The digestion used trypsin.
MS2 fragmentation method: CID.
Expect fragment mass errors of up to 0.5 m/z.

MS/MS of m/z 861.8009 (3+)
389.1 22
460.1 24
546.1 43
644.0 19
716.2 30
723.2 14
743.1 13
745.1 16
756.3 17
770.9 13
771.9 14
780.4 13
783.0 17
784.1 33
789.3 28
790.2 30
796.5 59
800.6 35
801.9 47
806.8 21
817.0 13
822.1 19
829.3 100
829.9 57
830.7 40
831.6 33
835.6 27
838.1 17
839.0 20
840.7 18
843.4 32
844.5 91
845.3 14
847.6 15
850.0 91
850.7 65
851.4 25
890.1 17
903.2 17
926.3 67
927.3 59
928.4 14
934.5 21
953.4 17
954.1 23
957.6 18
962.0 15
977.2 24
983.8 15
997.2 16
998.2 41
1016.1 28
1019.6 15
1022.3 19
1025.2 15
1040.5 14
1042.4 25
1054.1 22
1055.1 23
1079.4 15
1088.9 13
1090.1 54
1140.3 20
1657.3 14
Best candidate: TSIEDLDELSTLLQVPLVAGTVNR, probability 0.50
Neutral mass: 2582.381 Da
Explained peaks: {"y8+": 829.3, "y9+": 926.3, "y5+ or b5+": 546.1, "b9-H2O+": 998.2, "y15++": 784.1, "y7+": 716.2, "b17++": 934.5, "y16++": 840.7, "b8+": 903.2, "y19++ or b19++": 1019.6, "b18++": 983.8, "b14-H2O++": 770.9}